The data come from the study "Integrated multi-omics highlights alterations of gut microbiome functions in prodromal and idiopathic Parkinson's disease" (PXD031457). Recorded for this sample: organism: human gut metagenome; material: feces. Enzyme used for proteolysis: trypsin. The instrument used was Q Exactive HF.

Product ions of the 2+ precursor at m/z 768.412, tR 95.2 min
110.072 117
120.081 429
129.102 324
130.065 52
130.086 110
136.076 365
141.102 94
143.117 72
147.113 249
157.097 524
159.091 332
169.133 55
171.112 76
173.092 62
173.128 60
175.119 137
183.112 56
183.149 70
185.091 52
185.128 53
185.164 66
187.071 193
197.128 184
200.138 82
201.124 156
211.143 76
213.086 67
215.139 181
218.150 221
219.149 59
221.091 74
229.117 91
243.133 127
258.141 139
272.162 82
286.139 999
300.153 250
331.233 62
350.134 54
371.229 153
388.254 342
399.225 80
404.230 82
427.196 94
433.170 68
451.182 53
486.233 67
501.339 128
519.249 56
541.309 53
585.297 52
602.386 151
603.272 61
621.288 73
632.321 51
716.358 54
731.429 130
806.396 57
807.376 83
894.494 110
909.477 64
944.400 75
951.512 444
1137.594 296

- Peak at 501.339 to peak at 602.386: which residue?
  The gap is 101.047, which matches threonine (T), residue mass 101.048.

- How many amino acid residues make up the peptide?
  Length: 14 residues.

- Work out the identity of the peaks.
  129.102	a2
130.086	y1-NH3
136.076	imm Y
143.117	int(IG-CO)
147.113	y1
157.097	b2
159.091	imm W
171.112	int(IG)
185.128	int(IA)
187.071	int(GE)
197.128	int(TI-H2O)
200.138	y2-H2O
201.124	y2-NH3
215.139	int(TI)
218.150	y2
221.091	int(GY)
243.133	int(EI)
258.141	a3
272.162	int(TIG)
286.139	b3
300.153	int(GEI)
331.233	y3
350.134	int(GYE)
371.229	y4-NH3
388.254	y4
399.225	b4
451.182	int(GYET)
486.233	int(GEIW)
501.339	y5
585.297	b5
602.386	y6
731.429	y7
894.494	y8
951.512	y9
1137.594	y10

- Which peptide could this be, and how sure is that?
  1. VGEIWGYETIGIAK (almost certain, 99%)

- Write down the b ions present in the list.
  b2, b3, b4 and b5.